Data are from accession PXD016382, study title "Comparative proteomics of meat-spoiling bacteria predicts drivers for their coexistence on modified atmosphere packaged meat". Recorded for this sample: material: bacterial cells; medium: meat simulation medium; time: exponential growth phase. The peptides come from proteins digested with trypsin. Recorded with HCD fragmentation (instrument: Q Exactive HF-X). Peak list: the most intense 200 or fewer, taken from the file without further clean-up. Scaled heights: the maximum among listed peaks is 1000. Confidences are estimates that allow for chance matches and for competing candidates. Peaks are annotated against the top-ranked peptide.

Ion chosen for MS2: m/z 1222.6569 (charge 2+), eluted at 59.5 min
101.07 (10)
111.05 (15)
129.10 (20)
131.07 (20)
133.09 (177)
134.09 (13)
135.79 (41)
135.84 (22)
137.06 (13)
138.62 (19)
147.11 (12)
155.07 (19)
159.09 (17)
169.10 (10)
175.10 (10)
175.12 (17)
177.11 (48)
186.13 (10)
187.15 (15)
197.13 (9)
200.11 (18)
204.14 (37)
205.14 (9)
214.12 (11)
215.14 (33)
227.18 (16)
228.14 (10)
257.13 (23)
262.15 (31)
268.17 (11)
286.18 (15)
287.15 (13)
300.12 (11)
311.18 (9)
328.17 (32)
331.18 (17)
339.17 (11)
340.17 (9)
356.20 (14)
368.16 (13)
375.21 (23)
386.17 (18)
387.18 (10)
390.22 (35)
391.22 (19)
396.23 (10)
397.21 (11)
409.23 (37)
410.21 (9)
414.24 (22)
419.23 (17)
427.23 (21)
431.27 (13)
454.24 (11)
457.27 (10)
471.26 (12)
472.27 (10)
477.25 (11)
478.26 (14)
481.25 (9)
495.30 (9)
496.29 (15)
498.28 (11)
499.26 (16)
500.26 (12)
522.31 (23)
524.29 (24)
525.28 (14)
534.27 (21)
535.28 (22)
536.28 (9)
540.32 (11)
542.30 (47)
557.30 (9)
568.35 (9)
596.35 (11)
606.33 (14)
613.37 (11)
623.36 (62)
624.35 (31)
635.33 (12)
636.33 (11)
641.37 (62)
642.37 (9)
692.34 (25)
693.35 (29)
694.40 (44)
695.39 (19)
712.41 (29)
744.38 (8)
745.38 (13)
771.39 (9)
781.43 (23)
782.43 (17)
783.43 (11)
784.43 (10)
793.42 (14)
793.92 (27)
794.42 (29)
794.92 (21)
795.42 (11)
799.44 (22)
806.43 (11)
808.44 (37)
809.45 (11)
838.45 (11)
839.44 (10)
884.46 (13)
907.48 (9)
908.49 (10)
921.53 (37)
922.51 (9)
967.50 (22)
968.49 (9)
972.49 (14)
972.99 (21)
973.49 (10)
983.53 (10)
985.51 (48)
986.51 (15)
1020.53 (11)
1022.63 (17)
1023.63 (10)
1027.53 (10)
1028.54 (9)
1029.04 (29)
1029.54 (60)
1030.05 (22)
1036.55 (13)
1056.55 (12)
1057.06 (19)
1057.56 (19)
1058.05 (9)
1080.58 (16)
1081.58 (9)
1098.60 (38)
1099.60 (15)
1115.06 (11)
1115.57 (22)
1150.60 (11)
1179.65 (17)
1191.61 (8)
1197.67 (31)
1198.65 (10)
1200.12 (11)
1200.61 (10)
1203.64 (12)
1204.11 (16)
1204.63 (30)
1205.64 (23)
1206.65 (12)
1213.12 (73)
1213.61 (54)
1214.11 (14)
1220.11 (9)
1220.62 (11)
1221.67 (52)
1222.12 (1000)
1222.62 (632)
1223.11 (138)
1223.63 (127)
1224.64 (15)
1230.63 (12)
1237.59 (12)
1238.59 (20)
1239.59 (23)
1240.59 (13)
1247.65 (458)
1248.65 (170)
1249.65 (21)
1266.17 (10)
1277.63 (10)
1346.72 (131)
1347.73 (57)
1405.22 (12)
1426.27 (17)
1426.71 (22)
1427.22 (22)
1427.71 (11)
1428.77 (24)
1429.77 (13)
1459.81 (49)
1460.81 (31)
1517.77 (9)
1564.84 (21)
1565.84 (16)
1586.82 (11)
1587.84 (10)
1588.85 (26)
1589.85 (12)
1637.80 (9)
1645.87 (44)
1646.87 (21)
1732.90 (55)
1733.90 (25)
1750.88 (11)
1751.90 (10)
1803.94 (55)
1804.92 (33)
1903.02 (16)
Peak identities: 175.12 is y1 +R, 262.15 is y2 +S, 409.23 is y3 +F, 522.31 is y4 +L, 623.36 is y5 +T, 694.40 is y6 +A, 808.44 is y7 +N, 921.53 is y8 +I, 1036.55 is y9 +D, 1150.60 is y10 +N, 1247.65 is y11 +P, 1346.72 is y12 +V, 1459.81 is y13 +I, 1588.85 is y14 +E, 1645.87 is y15 +G, 1732.90 is y16 +S, 1803.94 is y17 +A, 1903.02 is y18 +V, 215.14 is b2 +TL, 286.18 is b3 +A, 414.24 is b4 +Q, 542.30 is b5 +Q, 641.37 is b6 +V, 712.41 is b7 +A, 799.44 is b8 +S, 985.51 is b10 +GE, 1098.60 is b11 +I, 1197.67 is b12 +V, 606.33 is y5-NH3, 1230.63 is y11-NH3, 197.13 is b2-H2O, 268.17 is b3-H2O, 396.23 is b4-H2O, 397.21 is b4-NH3, 524.29 is b5-H2O, 525.28 is b5-NH3, 624.35 is b6-NH3, 695.39 is b7-NH3, 781.43 is b8-H2O, 838.45 is b9-H2O, 839.44 is b9-NH3, 967.50 is b10-H2O, 1080.58 is b11-H2O, 1179.65 is b12-H2O, 1804.92 is b18-NH3, 187.15 is a2, 200.11 is int AQ, 228.14 is int QV, 257.13 is int QQ, 311.18 is int VPN, 328.17 is int AQQ, 356.20 is int QQV, 427.23 is int AQQV, 101.07 is immonium Q, 642.37 is b6 iso1, 809.45 is y7 iso1, 968.49 is b10-H2O iso1, 986.51 is b10 iso1, 1081.58 is b11-H2O iso1, 1099.60 is b11 iso1, 1248.65 is y11 iso1, 1347.73 is y12 iso1, 1460.81 is y13 iso1, 1589.85 is y14 iso1, 1646.87 is y15 iso1, 1733.90 is y16 iso1
Shortlist: {"TLAQQVASGEIVPNDINATLFSR": "confident"}
Mods: none; Formula: C106H174N30O36; Calculated monoisotopic mass: 2443.2707 Da; Precursor mass error: +11.7 ppm; Intensity explained: 36%; Measured neutral mass: 2443.299 Da; Stretches of unproven order: T1-L2